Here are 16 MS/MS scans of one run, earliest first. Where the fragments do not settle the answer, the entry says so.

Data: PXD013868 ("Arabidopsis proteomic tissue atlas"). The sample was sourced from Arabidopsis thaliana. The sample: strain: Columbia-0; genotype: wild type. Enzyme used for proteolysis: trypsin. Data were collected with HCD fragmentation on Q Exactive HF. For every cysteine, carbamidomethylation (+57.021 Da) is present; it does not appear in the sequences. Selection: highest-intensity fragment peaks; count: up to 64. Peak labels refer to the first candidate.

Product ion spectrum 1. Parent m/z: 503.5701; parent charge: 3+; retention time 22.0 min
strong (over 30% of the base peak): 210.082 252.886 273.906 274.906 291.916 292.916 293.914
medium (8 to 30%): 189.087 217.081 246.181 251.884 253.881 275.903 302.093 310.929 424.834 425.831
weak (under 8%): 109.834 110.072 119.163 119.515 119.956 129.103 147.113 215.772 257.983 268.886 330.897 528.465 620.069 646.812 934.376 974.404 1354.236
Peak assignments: nothing assigned
Sequence: none found

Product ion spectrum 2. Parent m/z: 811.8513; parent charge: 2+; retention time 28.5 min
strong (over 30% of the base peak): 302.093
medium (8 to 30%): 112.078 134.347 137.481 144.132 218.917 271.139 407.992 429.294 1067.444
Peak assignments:
271.139,b3 +VGN
Sequence: VGNANTQMEDTDEAK (low)

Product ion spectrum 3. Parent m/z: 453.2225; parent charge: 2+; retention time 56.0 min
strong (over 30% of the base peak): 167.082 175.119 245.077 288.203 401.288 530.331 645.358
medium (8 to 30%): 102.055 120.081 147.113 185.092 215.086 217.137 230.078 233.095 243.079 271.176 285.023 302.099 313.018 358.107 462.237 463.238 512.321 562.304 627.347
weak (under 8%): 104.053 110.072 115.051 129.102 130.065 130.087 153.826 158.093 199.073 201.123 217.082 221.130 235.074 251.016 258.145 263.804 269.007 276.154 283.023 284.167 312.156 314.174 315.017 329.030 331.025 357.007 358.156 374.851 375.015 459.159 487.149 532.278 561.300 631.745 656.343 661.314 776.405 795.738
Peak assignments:
175.119,y1 +R
288.203,y2 +L
401.288,y3 +I
530.331,y4 +E
645.358,y5 +D
776.405,y6 +M
158.093,y1-NH3
271.176,y2-NH3
512.321,y4-H2O
627.347,y5-H2O
314.174,y5-H2O++
243.079,b2-H2O
358.107,b3-H2O
487.149,b4-H2O
102.055,a1
233.095,a2
217.082,int(DE-CO)
245.077,int(DE)
104.053,Imm-M
Sequence: EMDEILR (very high)

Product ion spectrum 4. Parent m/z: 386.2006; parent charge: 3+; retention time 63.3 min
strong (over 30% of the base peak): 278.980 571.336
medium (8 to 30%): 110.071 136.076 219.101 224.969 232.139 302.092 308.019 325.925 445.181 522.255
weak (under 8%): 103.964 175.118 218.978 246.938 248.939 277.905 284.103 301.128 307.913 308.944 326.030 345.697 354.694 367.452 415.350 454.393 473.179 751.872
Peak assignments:
175.118,y1 +R
571.336,y4 +PWL
354.694,y5++ +H
522.255,y8++ +GDY
473.179,int(GDYH)
110.071,Imm-H
136.076,Imm-Y
Sequence: LGDYHPWLR (moderate)

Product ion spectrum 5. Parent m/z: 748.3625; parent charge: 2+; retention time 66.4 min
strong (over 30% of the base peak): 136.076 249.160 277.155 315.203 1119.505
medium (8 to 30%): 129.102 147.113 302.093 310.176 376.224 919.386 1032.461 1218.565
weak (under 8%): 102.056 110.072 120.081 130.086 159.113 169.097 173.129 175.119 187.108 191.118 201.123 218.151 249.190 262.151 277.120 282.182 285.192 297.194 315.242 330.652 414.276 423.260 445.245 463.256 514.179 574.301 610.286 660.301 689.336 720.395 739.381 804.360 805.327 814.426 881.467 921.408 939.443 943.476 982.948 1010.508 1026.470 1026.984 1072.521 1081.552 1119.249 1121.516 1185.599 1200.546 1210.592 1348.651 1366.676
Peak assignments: nothing assigned
Sequence: not identified
Part of the spectrum fits: KGVEAESIEELYK (2+, m/z 747.89): y1 147.113, b3 285.192, y2 310.176, y3 423.260, b8 814.426, y7 881.467, b9 943.476, y8 1010.508, b10 1072.521, b11 1185.599, y12 1366.676

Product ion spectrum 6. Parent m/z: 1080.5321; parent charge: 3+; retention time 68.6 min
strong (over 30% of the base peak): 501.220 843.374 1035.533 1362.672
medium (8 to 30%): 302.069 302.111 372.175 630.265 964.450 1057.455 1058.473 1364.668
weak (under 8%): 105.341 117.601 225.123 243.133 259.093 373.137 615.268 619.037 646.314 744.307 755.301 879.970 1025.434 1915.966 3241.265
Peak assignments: nothing assigned
Sequence: unidentified

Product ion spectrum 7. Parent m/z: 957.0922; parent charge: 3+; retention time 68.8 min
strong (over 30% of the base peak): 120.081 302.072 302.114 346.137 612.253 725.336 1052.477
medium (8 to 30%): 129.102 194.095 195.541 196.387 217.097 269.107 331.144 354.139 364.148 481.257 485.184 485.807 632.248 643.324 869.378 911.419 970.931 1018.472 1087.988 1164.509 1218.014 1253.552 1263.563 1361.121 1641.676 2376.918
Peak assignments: nothing assigned
Sequence: no peptide assigned

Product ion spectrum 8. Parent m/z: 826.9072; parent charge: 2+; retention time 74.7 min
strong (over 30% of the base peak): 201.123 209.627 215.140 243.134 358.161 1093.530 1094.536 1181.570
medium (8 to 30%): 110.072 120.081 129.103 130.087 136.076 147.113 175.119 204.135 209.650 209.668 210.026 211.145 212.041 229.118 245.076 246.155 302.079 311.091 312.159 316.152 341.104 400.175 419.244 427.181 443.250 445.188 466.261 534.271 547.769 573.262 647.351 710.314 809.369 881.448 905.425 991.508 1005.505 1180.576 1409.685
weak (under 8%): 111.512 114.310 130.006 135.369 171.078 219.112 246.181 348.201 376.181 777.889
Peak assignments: nothing assigned
Sequence: unknown

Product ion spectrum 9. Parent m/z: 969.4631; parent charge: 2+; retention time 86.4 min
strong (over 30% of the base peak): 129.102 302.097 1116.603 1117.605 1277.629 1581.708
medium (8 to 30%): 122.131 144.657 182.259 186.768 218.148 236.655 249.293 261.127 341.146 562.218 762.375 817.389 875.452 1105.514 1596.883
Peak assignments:
762.375,y7
875.452,y8 +I
1277.629,y12
261.127,b2 +M[Oxidation]L
562.218,b5 +DAD
129.102,y1-H2O
Sequence: M[Oxidation]LDADVTDSVIGEGCVIK (high)

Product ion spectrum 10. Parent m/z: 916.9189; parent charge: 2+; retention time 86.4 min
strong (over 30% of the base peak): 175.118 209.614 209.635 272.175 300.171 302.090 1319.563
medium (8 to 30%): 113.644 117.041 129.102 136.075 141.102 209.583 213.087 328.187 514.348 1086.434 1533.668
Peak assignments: nothing assigned
Sequence: none found

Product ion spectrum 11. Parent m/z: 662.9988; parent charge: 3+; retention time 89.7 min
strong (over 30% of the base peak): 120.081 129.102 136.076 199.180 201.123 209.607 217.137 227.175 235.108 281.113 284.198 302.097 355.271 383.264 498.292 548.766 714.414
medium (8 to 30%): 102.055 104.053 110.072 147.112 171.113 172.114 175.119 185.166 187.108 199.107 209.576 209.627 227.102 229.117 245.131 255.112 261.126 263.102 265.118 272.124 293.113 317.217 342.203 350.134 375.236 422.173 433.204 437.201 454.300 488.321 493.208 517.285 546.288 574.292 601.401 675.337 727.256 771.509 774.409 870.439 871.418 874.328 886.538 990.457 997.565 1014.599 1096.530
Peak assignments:
175.119,y1 +R
375.236,y3 +SL
488.321,y4 +L
601.401,y5 +I
771.509,y7 +GI
886.538,y8 +D
1014.599,y9 +Q
727.256,b7
874.328,b8 +F
997.565,y9-NH3
102.055,Imm-E
110.072,Imm-H
120.081,Imm-F
Sequence: HSEDSNGFVQDGIILSLR (high)

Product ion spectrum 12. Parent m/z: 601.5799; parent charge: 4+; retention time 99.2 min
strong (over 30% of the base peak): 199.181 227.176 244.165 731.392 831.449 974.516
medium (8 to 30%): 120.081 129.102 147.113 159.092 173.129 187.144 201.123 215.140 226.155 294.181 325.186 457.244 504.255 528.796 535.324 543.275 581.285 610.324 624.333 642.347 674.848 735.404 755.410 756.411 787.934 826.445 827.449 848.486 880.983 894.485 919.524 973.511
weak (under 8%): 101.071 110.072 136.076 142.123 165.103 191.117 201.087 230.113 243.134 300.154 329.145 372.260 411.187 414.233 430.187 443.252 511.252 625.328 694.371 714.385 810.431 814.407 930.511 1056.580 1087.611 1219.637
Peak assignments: nothing assigned
Sequence: no confident match
Part of the spectrum fits: LTQAEVVSLLEYHALAEYKPK (4+, m/z 601.33): y1 147.113, b2 215.140, y2 244.165, y3 372.260, b4 414.233, y4 535.324, b5 543.275, b6 642.347, y6 735.404, y7 848.486, y8 919.524, y9 1056.580

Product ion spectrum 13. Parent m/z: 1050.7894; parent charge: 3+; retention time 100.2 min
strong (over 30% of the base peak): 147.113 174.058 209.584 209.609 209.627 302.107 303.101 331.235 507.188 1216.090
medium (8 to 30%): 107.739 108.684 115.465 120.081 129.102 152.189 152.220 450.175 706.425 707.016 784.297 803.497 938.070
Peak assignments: nothing assigned
Sequence: unassigned

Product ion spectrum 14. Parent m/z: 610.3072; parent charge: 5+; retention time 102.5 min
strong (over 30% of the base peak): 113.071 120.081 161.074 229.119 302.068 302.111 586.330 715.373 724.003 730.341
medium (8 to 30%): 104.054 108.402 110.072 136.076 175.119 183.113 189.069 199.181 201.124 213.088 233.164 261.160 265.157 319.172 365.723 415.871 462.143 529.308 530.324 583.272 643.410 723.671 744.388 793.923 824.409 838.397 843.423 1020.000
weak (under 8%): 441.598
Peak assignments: nothing assigned
Sequence: no peptide assigned

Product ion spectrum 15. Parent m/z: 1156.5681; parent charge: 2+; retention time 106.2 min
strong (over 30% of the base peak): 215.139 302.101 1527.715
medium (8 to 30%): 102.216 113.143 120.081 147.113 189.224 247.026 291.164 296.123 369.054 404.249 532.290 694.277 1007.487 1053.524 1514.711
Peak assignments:
147.113,y1 +K
291.164,y3 +SG
404.249,y4 +I
1527.715,y14
215.139,b2 +TL
120.081,Imm-F
Sequence: TLIENTLDSICAFSDDIISGK (high)

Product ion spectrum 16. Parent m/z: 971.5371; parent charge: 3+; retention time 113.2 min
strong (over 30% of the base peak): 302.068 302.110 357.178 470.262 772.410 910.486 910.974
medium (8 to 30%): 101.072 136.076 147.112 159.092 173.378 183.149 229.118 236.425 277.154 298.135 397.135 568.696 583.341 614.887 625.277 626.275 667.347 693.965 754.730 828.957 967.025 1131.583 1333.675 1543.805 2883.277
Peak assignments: nothing assigned
Sequence: not identified